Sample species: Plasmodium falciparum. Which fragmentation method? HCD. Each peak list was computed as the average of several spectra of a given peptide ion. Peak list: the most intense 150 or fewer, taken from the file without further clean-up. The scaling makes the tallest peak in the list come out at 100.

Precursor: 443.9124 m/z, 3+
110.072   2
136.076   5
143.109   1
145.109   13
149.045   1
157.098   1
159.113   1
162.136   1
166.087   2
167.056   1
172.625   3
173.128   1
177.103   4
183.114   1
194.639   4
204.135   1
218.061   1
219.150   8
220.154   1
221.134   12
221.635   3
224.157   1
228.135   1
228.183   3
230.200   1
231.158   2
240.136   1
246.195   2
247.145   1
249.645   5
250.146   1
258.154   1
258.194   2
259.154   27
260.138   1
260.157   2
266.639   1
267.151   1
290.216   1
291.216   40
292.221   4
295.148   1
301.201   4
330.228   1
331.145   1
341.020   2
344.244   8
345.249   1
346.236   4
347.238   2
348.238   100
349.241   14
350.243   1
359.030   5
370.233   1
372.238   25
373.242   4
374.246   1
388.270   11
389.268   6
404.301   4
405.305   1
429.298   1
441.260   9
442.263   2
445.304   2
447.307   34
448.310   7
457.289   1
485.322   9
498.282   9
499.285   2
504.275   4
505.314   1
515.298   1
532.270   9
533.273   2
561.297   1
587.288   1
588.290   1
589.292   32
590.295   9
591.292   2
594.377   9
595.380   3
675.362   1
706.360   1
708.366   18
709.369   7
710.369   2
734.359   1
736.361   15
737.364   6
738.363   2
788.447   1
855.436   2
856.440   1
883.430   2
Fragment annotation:
291.216: y(1) +K[iTRAQ4plex]
348.238: y(2) +G
447.307: y(3) +V
224.157: y(3) 2+
594.377: y(4) +F
259.154: b(1) +[iTRAQ4plex]-N
372.238: b(2) +I
532.270: b(3) +C[Carbamidomethyl]
589.292: b(4) +G
736.361: b(5) +F
883.430: b(6) +F
330.228: y(2)-H2O
429.298: y(3)-H2O
231.158: a(1)
344.244: a(2)
504.275: a(3)
561.297: a(4)
708.366: a(5)
855.436: a(6)
157.098: internal VG
218.061: internal C[Carbamidomethyl]G
219.150: internal FV-CO
247.145: internal FV
267.151: internal FF-CO
295.148: internal FF
331.145: internal IC[Carbamidomethyl]G
145.109: tag ion
220.154: internal FV-CO isotope
260.157: b(1) isotope
292.221: y(1) isotope
345.249: a(2) isotope
349.241: y(2) isotope
350.243: y(2) 2nd isotope
373.242: b(2) isotope
374.246: b(2) 2nd isotope
448.310: y(3) isotope
533.273: b(3) isotope
590.295: b(4) isotope
591.292: b(4) 2nd isotope
595.380: y(4) isotope
709.369: a(5) isotope
710.369: a(5) 2nd isotope
737.364: b(5) isotope
738.363: b(5) 2nd isotope
856.440: a(6) isotope
Interpretation: [iTRAQ4plex]-NIC[Carbamidomethyl]GFFVGK[iTRAQ4plex]
Assignment confidence: 99%
Calculated monoisotopic mass: 1328.7155 Da; Explained intensity: 75%; Bonds covered: 8 of 8; Organism: Plasmodium falciparum